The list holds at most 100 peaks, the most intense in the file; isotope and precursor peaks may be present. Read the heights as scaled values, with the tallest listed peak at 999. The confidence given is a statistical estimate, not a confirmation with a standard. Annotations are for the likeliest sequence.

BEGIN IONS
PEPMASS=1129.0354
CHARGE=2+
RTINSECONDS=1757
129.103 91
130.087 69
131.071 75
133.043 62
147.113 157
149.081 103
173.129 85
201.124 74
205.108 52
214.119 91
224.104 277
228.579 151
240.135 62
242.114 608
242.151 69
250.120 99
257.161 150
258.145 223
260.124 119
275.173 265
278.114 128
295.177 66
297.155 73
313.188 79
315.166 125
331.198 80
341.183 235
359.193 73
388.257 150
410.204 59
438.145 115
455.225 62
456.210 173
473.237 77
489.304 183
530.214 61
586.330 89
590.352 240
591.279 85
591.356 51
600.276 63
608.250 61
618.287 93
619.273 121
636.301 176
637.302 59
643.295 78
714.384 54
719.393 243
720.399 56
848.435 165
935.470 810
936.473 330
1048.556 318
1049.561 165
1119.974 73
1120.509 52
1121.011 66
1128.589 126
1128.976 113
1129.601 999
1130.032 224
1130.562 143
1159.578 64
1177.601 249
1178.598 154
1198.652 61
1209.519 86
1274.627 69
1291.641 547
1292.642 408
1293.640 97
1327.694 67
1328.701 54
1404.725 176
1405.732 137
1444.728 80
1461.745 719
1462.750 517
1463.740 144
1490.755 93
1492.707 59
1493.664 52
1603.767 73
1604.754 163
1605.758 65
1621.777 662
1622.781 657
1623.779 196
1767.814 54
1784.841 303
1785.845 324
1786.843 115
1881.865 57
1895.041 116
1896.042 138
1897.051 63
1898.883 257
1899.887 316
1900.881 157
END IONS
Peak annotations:
147.113,y1 +K
275.173,y2 +Q
388.257,y3 +I
489.304,y4 +T
590.352,y5 +T
719.393,y6 +E
848.435,y7 +E
935.470,y8 +S
1048.556,y9 +I
1177.601,y10 +E
1291.641,y11 +N
1404.725,y12 +L
1461.745,y13 +G
1621.777,y14 +C(+57.02)
1784.841,y15 +Y
1898.883,y16 +N
260.124,b3 +AST
359.193,b4 +V
473.237,b5 +N
636.301,b6 +Y
1209.519,b11
129.103,y1-H2O
130.087,y1-NH3
257.161,y2-H2O
258.145,y2-NH3
1159.578,y10-H2O
1444.728,y13-NH3
1603.767,y14-H2O
1604.754,y14-NH3
1881.865,y16-NH3
242.114,b3-H2O
341.183,b4-H2O
455.225,b5-H2O
456.210,b5-NH3
618.287,b6-H2O
619.273,b6-NH3
331.198,a4
173.129,internal-TV-CO
201.124,internal-TV
214.119,internal-VN
242.151,internal-IQ
250.120,internal-NY-CO
278.114,internal-NY
297.155,internal-TVN-H2O
315.166,internal-TVN
438.145,internal-NYC(+57.02)
133.043,immonium C(cam)
591.356,y5 isotope
637.302,b6 isotope
720.399,y6 isotope
936.473,y8 isotope
1049.561,y9 isotope
1178.598,y10 isotope
1292.642,y11 isotope
1293.640,y11 2nd isotope
1405.732,y12 isotope
1462.750,y13 isotope
1605.758,y14-NH3 isotope
1622.781,y14 isotope
1623.779,y14 2nd isotope
1785.845,y15 isotope
1786.843,y15 2nd isotope
1899.887,y16 isotope
1900.881,y16 2nd isotope
First choice: ASTVNYC(+57.02)GLNEISEETTIQK - 99%
Modifications: carbamidomethylation on C7
Formula: C94H153N25O37S
Calculated mass: 2256.0580 Da
Backbone bonds with an ion: 17 of 19
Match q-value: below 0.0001
From protein: Centrosomal protein of 44 kDa (CEP44, Q9C0F1)
Neutral mass: 2256.056 Da
Order not fixed by the main ion series: A1-T3

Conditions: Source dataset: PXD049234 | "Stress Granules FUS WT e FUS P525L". Sample: Homo sapiens. Recorded for this sample: material: stress granule immunoprecipitate; genotype: FUS wild type; treatment: anti-GFP pull-down (GFP-G3BP1); stress: sodium arsenite 0.5 mM. The proteins had been digested by trypsin. Data were collected with HCD fragmentation on Orbitrap Exploris 480.